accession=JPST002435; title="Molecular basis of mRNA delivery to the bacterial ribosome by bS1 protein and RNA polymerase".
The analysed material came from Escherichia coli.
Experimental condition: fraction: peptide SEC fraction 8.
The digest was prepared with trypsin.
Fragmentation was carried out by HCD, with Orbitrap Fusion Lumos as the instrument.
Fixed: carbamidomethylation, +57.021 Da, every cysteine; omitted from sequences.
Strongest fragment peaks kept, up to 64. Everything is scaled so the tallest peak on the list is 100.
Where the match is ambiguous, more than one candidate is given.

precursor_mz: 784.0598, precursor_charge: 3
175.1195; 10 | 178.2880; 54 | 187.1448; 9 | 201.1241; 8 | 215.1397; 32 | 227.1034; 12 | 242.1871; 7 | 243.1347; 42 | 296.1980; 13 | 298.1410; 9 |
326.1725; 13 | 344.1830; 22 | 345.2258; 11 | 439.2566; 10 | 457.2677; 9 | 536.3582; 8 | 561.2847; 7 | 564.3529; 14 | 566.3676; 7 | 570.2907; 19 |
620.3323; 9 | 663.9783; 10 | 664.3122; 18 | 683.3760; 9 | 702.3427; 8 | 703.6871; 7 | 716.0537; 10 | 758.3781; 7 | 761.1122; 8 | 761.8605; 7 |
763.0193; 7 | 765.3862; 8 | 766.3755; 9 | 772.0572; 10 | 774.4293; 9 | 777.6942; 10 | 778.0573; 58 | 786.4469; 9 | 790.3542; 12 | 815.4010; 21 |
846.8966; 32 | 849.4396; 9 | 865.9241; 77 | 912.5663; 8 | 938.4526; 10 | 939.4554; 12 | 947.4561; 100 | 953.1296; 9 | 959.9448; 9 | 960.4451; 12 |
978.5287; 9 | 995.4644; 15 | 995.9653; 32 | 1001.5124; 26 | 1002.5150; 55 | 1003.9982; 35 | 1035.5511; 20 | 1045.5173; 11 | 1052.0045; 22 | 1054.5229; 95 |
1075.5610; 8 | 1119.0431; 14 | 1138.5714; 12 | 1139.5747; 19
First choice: no peptide assigned